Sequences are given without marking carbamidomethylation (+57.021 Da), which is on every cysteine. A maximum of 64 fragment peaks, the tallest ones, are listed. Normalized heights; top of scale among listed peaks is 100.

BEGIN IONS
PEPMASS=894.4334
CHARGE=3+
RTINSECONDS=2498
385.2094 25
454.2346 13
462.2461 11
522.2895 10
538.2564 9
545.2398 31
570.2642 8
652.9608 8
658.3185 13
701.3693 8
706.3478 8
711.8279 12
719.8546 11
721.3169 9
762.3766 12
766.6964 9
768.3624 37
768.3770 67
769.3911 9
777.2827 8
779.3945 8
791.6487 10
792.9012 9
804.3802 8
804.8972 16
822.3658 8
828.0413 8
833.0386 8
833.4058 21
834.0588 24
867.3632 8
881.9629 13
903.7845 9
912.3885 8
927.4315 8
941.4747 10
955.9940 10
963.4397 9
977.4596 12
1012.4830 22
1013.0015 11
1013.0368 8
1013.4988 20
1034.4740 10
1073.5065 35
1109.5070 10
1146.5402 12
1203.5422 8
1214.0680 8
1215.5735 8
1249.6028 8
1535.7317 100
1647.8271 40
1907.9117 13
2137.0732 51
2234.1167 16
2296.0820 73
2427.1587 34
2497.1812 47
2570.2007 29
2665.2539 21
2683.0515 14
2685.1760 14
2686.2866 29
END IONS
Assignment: LAAECLDM[Oxidation]LIPHVQPGVSSDELDR, 90%
PTMs: oxidation on M8
Calculated monoisotopic mass: 2680.2837 Da
Mass error: -2.0 ppm
Share of listed intensity explained: 35%
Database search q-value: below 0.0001
From protein: Methionine aminopeptidase (map, A0A0H3C9X3)
Position in protein: 35-58
Species: Caulobacter vibrioides
Ion assignments:
1535.7317 → y14
768.3770 → y14++
2137.0732 → y19
2497.1812 → y22
545.2398 → b5
385.2094 → b4
1012.4830 → y18++
658.3185 → b6
977.4596 → y9
1146.5402 → b10
462.2461 → PHVQ internal
719.8546 → y13++

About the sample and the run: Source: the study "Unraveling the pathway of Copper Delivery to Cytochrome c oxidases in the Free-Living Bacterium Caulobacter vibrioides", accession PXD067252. Derived from Caulobacter vibrioides NA1000. Conditions of this sample: strain: NA1000; material: whole cells. Proteins were digested with trypsin. Analysis was carried out on timsTOF Pro.